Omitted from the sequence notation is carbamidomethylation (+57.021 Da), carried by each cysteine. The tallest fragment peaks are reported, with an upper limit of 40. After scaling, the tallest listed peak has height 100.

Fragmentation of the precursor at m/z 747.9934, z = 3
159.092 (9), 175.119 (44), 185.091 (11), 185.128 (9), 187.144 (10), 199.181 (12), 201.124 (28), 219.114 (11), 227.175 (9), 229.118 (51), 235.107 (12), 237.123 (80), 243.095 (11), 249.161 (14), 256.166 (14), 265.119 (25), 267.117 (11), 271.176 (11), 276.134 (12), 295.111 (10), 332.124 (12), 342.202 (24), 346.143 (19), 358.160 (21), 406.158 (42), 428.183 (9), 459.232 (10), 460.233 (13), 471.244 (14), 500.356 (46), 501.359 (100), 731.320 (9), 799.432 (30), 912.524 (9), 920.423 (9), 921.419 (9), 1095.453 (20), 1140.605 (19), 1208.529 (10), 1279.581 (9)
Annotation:
* 237.123 = a2
* 265.119 = b2
* 428.183 = b3
* 731.320 = y6
* 1095.453 = y9
* 1208.529 = y10
* 1279.581 = y11
Peptide candidates:
#1 TYYMFQEALSNYCDATHK [90%]
Elemental formula: C99H140N24O32S2
Precursor mass error: +3.4 ppm
Share of listed intensity explained: 20%
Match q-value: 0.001
From protein: SH3 domain-containing protein (CELE_F49E2.2, A6ZJ46)
Residues: 103-120

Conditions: Species listed for the study: Caenorhabditis elegans and Homo sapiens. The proteins had been digested by trypsin. Recorded with HCD fragmentation (instrument: Q Exactive HF).